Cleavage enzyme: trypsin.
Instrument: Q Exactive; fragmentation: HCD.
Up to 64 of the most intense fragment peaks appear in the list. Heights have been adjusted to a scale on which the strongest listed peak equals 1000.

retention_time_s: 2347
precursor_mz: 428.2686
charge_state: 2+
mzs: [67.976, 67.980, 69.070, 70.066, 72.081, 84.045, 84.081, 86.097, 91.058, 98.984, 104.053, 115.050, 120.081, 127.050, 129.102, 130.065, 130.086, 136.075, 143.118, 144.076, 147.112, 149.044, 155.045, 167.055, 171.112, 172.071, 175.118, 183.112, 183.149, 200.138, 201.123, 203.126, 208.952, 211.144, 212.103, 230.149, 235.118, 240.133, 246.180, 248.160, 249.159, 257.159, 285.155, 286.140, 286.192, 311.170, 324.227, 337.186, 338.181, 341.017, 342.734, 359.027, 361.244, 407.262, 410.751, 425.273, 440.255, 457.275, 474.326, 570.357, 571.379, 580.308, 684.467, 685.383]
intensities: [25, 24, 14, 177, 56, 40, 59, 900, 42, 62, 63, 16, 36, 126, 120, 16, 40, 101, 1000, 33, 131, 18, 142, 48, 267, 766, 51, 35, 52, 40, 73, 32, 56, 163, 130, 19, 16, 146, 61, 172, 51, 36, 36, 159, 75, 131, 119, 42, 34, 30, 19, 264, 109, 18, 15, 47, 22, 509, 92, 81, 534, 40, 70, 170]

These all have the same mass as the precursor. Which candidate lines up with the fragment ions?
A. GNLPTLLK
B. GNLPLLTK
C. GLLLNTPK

Option: B; peptide: GNLPLLTK.

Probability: 99%
What each peak is: 70.066 [Imm-P], 84.081 [Imm-K-NH3], 86.097 [Imm-L/I], 129.102 [y1-H2O+], 130.086 [y1-NH3+], 144.076 [a2+], 147.112 [y1+], 155.045 [b2-NH3+], 172.071 [b2+], 183.149 [internal LP-CO], 211.144 [internal LP], 230.149 [y2-H2O+], 248.160 [y2+], 257.159 [a3+], 285.155 [b3+], 286.192 [y5++], 324.227 [internal LPL], 342.734 [y6++], 361.244 [y3+], 425.273 [internal PLLT], 474.326 [y4+], 571.379 [y5+], 684.467 [y6+]